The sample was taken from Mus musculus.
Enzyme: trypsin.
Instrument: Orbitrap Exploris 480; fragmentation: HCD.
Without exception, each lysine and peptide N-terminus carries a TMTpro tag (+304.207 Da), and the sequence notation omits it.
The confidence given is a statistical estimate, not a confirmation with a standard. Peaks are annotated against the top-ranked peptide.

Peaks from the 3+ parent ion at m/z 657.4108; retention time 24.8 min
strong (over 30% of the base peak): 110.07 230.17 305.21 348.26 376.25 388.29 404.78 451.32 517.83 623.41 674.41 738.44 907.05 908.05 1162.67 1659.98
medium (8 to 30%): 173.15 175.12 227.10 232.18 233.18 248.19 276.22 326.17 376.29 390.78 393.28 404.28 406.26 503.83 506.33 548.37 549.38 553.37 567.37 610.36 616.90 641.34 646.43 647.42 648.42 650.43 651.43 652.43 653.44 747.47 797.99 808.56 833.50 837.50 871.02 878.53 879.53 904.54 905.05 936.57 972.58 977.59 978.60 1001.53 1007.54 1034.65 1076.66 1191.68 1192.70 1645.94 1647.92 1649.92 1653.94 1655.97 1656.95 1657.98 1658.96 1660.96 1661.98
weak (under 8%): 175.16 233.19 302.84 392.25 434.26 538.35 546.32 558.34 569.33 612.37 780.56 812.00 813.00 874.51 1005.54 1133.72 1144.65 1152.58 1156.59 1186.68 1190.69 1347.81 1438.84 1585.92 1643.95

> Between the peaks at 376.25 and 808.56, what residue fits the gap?
Between the peaks lies a gap of 432.31, matching lysine (K) with a TMTpro tag, for which the residue mass is 432.30.

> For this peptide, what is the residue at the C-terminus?
Alanine, written A.

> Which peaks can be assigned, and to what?
y3 +KTA (623.41); y4 +D (738.44); y5 +V (837.50); y6 +V (936.57); y8 +PE (1162.67); y9++ +K (797.99); b1 +A (376.25); b2 +K (808.56); b2++ (404.78); b4 +PE (1034.65); b4++ (517.83); b5 +V (1133.72); b5++ (567.37); b6++ +V (616.90); b7 +D (1347.81); b7++ (674.41); y8-H2O (1144.65); a1 (348.26); a2 (780.56); internal PEV (326.17); internal PEVVDK (972.58); cleaved tag (305.21)

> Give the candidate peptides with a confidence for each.
AKPEVVDKTA, very high

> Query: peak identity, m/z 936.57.
It is y6 at m/z 936.57: the last 6 residues (VVDKTA), charge 1+.

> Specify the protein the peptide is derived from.
3-ketodihydrosphingosine reductase (Kdsr, Q6GV12), residues 323 to 332.

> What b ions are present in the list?
b1, b2, b4, b5, b6 and b7.